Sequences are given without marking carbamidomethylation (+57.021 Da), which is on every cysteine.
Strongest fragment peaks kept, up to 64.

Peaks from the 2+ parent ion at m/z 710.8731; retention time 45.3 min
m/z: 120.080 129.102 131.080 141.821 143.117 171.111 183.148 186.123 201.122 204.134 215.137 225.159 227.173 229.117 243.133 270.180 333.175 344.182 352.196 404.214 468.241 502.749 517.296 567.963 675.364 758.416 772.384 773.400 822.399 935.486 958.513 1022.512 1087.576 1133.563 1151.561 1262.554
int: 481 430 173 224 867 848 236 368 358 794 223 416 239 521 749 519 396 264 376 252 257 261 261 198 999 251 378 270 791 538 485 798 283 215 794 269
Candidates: {"GLVESLM[Oxidation]GTLAEGK": 0.99}
Modifications: oxidation on M7
Molecular formula: C60H105N15O22S
Theoretical neutral mass: 1419.7279 Da
Bond coverage: 10 of 13
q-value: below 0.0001
Protein: Proteasome component Ecm29 N-terminal domain-containing protein (ecps-1, Q18983)
Protein's organism: Caenorhabditis elegans
Precursor neutral mass: 1419.732 Da
Order taken from the database: G1-L2, G8-T9, G13-K14
Identified fragments: [(129.102, "y1-18"), (143.117, "a2"), (171.111, "b2"), (186.123, "y2-18"), (201.122, "int(SL)"), (204.134, "y2"), (215.137, "int(TL)"), (229.117, "int(VE)"), (270.180, "b3"), (333.175, "y3"), (404.214, "y4"), (468.241, "y9^2"), (502.749, "y10-18^2"), (517.296, "y5"), (675.364, "y7"), (822.399, "y8"), (935.486, "y9"), (958.513, "y10-64"), (1022.512, "y10"), (1151.561, "y11")]

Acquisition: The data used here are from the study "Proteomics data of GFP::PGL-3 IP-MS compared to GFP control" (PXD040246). Sample: Caenorhabditis elegans. Conditions of this sample: material: embryos; treatment: heat stress (26 °C); extract: GFP-Trap immunoprecipitation. The digestion used trypsin. Mass spectrometer Orbitrap Exploris 480, fragmentation HCD.